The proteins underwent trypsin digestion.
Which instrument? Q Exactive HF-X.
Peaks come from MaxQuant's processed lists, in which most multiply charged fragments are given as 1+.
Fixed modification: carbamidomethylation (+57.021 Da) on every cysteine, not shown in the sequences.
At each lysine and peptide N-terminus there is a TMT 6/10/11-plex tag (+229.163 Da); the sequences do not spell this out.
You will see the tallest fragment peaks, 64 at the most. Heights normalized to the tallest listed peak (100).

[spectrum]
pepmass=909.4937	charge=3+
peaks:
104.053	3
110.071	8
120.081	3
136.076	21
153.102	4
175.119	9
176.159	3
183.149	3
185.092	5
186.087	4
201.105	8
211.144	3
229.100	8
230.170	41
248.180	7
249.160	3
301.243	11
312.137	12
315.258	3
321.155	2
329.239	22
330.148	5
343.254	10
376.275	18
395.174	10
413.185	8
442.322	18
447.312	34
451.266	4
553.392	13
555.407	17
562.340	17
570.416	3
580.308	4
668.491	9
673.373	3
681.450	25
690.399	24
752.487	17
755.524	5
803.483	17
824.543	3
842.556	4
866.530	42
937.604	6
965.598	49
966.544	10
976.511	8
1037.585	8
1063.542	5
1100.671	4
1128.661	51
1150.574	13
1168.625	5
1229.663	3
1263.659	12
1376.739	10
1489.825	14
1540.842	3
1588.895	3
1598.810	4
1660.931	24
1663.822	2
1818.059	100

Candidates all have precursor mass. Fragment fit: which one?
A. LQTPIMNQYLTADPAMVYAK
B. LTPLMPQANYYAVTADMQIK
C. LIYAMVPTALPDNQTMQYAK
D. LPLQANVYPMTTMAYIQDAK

Candidate D, LPLQANVYPMTTMAYIQDAK. How many b and y ions match? 3 for A, 2 for B, 3 for C and 16 for D.

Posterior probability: 0.99
Peak assignments: 376.28 y1 +K, 447.31 y2 +A, 562.34 y3 +D, 690.40 y4 +Q, 803.48 y5 +I, 966.54 y6 +Y, 1037.59 y7 +A, 1168.63 y8 +M, 1598.81 y12, 343.25 b1 +L, 553.39 b3 +PL, 681.45 b4 +Q, 752.49 b5 +A, 866.53 b6 +N, 965.60 b7 +V, 1128.66 b8 +Y, 673.37 y4-NH3, 1540.84 b12-H2O, 315.26 a1, 937.60 a7, 1100.67 a8, 183.15 int PL-CO, 186.09 int AN, 201.11 int PM-CO, 211.14 int PL, 229.10 int PM, 312.14 int PMT-H2O, 330.15 int PMT, 104.05 imm(M), 136.08 imm(Y), 230.17 whole tag